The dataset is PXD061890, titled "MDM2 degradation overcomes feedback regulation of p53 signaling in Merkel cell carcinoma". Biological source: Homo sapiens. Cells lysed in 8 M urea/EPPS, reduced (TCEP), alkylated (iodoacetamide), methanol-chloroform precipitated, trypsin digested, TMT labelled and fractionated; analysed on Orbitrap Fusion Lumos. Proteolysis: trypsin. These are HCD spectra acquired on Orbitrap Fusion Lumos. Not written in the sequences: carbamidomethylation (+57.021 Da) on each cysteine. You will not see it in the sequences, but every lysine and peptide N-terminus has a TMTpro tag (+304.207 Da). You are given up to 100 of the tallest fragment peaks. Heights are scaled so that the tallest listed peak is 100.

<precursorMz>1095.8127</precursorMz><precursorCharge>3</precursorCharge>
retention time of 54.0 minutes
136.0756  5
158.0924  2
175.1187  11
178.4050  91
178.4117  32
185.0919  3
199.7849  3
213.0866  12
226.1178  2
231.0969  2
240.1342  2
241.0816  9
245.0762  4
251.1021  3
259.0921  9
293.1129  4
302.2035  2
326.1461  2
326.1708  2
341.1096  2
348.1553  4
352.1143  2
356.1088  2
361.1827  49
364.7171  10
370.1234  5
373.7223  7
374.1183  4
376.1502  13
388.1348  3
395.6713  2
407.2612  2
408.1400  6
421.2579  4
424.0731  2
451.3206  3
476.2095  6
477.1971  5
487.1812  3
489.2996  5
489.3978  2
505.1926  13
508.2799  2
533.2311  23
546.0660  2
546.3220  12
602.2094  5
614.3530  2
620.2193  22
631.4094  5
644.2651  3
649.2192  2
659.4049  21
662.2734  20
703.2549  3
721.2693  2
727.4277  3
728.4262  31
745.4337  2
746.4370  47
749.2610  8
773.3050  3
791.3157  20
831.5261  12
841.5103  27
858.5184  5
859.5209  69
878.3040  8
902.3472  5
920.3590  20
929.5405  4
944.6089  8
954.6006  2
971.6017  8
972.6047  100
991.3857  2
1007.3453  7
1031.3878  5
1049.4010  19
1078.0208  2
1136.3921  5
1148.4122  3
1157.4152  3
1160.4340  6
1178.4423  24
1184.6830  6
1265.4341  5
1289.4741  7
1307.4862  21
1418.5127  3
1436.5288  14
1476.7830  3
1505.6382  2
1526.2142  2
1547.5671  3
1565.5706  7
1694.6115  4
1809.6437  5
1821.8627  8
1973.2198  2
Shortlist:
1. PSGLSLLPDYEDEEEEEEEEEGDGER (confidence 98%)
Modified residues: only the fixed ones
Calculated monoisotopic mass: 3284.4177 Da
Mass error: -0.4 ppm
Matched intensity: 74%
Bonds covered: 21 of 25
Protein match: Zinc finger protein 830 (ZNF830, Q96NB3)
Taxon: Homo sapiens
Neutral mass: 3284.416 Da
Stretches of unproven order: P1-S2, P8-D9, Y10-E11, G24-E25
Fragment ions:
Imm-Y	136.0756
y1-NH3	158.0924
y1	175.1187
int. PD-CO	185.0919
int. PD	213.0866
int. EE-CO	231.0969
int. EE-H2O	241.0816
int. ED	245.0762
int. EE	259.0921
int. YE	293.1129
int. LPD	326.1708
int. EDE-H2O	356.1088
y3	361.1827
int. EEE-H2O	370.1234
int. EDE	374.1183
int. PDY	376.1502
int. EEE	388.1348
int. DYE	408.1400
y4	476.2095
b2	489.2996
int. PDYE	505.1926
y5	533.2311
b3	546.3220
int. PDYED	620.2193
a4	631.4094
y6-H2O	644.2651
b4	659.4049
y6	662.2734
b5-H2O	728.4262
b5	746.4370
int. PDYEDE	749.2610
y7-H2O	773.3050
y7	791.3157
a6	831.5261
b6-H2O	841.5103
b6	859.5209
y8-H2O	902.3472
y8	920.3590
a7	944.6089
b7-H2O	954.6006
b7	972.6047
y9-H2O	1031.3878
y9	1049.4010
y19-H2O 2+	1148.4122
y19 2+	1157.4152
y10-H2O	1160.4340
y10	1178.4423
b9	1184.6830
y11-H2O	1289.4741
y11	1307.4862
y12-H2O	1418.5127
y12	1436.5288
b11	1476.7830
y13-H2O	1547.5671
y13	1565.5706
y14	1694.6115
y15	1809.6437